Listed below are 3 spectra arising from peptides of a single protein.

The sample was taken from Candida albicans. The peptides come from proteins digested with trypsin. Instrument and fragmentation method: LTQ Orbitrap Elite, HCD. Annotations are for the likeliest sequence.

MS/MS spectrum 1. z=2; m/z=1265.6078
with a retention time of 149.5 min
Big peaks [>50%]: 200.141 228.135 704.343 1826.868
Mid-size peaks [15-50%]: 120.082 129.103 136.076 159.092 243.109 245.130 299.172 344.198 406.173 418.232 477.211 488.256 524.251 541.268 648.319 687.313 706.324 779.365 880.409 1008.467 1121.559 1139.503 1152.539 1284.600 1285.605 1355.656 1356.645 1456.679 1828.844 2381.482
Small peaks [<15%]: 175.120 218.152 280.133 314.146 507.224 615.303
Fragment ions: {"y2": 218.152, "y4": 418.232, "y6": 648.319, "y7": 779.365, "y8": 880.409, "y9": 1008.467, "y10": 1121.559, "y11": 1284.600, "y12": 1355.656, "y13": 1456.679, "y16": 1826.868, "b2": 228.135, "b3": 299.172, "b6": 541.268, "b7": 704.343, "y1-H2O": 129.103, "b6-NH3": 524.251, "b7-NH3": 687.313, "a2": 200.141, "int. AGN": 243.109, "int. AAGN": 314.146, "int. AGNY": 406.173, "int. PSWTAY": 706.324, "Y immonium": 136.076, "W immonium": 159.092, "y11 M+1": 1285.605}
ID: NIAAGNYPSWTAYIQTMTEAEAK, 99%

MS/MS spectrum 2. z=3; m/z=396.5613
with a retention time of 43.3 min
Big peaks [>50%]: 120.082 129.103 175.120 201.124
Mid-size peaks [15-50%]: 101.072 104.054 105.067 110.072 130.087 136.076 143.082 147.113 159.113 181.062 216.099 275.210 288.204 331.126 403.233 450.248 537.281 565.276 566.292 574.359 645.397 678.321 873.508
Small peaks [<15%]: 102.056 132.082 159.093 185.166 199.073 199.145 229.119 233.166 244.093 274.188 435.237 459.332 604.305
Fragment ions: {"y1": 147.113, "y2": 275.210, "y4": 459.332, "y5": 574.359, "y6": 645.397, "y8": 873.508, "y1-H2O": 129.103, "y1-NH3": 130.087, "a2": 159.113, "Q immonium": 101.072}
ID: VSQDLADAIKK, 99%

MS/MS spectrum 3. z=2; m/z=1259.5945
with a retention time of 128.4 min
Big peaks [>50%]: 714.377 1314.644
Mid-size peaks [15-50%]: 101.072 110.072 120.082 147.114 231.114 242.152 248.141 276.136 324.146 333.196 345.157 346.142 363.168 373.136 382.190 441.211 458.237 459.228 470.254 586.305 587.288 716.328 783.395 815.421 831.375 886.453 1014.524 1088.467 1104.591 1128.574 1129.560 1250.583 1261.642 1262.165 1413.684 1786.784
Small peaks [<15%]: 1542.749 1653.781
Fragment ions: {"y1": 147.114, "y2": 333.196, "y3": 470.254, "y5": 714.377, "y6": 815.421, "y7": 886.453, "y9": 1014.524, "y10": 1128.574, "y11": 1314.644, "y13": 1542.749, "b2": 276.136, "b3": 363.168, "y14-NH3": 1653.781, "b3-H2O": 345.157, "b3-NH3": 346.142, "b4-H2O": 458.237, "b4-NH3": 459.228, "b5-H2O": 586.305, "b5-NH3": 587.288, "b6-NH3": 716.328, "b9-NH3": 1088.467, "b16-H2O": 1786.784, "a1": 101.072, "a2": 248.141, "precursor-H2O^2": 1250.583, "int. LQ": 242.152, "int. HW": 324.146, "int. QED": 373.136, "int. PFH": 382.190, "H immonium": 110.072, "F immonium": 120.082}
ID: QFSLQEDQEVWNGAATPFHWK, 99%

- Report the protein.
  Peroxisomal catalase (CAT1, O13289).

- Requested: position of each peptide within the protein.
  NIAAGNYPSWTAYIQTMTEAEAK (246-268), QFSLQEDQEVWNGAATPFHWK (394-414), VSQDLADAIKK (466-476).

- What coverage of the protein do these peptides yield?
  That is 55 of 485 residues, so 11%.